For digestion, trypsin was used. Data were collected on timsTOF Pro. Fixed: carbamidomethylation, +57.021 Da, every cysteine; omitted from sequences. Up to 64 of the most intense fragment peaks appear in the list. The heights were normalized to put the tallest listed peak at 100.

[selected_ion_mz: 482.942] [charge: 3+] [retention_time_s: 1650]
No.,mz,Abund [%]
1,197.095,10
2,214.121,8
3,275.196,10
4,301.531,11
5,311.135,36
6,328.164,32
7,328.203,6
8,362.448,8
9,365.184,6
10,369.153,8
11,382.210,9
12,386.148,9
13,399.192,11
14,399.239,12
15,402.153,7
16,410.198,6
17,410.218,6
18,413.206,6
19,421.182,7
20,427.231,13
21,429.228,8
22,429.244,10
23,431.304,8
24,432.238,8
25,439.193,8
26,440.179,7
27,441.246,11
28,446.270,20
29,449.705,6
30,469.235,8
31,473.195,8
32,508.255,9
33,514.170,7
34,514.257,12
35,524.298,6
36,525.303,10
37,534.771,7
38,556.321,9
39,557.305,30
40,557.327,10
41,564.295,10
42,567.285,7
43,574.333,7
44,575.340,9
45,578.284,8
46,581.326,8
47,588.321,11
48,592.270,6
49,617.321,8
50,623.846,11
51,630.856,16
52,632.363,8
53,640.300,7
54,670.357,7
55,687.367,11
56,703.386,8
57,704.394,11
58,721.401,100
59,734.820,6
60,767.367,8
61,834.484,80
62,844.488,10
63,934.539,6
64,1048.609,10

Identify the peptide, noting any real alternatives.
SVVNNVLFQGNKK (almost certain)

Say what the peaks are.
y6 (721.40), y7 (834.48), int VNN (328.16), y5-NH3 (557.31), y4 (446.27), y11 2+ (630.86), int VVNN (427.23), b5 (514.26), int NNVL (441.25), y4-NH3 (429.24), b4-H2O (382.21), y10 2+ (581.33), y5 (574.33), y9 2+ (524.30)

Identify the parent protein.
Outer membrane protein assembly factor BamA (bamA, Q57CY5), residues 107 to 119.